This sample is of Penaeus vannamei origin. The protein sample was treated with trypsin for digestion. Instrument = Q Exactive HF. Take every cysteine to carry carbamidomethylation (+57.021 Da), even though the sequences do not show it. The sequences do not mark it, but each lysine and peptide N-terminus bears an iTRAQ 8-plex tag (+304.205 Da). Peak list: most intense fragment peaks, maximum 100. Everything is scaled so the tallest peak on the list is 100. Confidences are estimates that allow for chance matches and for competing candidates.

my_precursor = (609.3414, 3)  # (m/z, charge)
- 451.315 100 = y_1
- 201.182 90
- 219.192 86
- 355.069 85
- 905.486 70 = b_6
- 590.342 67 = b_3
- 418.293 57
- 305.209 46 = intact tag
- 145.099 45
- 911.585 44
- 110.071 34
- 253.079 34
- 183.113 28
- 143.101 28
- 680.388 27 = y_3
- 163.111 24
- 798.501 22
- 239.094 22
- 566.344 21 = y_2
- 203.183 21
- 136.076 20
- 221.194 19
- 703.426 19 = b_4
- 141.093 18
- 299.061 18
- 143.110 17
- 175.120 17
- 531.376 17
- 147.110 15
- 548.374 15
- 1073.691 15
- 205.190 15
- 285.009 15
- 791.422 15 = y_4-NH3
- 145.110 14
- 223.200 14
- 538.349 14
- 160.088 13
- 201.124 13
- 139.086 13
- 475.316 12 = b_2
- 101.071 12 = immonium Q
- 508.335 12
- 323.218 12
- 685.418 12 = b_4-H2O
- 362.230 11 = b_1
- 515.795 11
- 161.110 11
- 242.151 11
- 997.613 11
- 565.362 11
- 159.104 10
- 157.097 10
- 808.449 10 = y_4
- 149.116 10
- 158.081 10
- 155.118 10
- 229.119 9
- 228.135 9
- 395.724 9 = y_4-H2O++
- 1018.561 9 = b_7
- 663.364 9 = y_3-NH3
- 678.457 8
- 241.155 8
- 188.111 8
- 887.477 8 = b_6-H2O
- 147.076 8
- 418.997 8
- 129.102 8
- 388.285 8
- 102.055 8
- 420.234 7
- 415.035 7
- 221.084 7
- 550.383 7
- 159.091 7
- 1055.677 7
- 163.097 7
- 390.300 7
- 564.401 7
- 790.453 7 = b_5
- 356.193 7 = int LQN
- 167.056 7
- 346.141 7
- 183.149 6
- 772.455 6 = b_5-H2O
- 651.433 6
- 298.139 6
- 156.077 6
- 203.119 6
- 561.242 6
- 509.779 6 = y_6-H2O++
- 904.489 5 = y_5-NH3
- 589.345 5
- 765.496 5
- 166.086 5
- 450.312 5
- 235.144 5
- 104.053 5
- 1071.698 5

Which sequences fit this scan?
GLDLSDLQNDK [0.99]

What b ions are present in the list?
b1, b2, b3, b4, b5, b6 and b7.

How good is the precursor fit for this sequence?
Error in ppm: -1.0 (calculated m/z 609.3420).

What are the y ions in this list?
y1, y2, y3 and y4.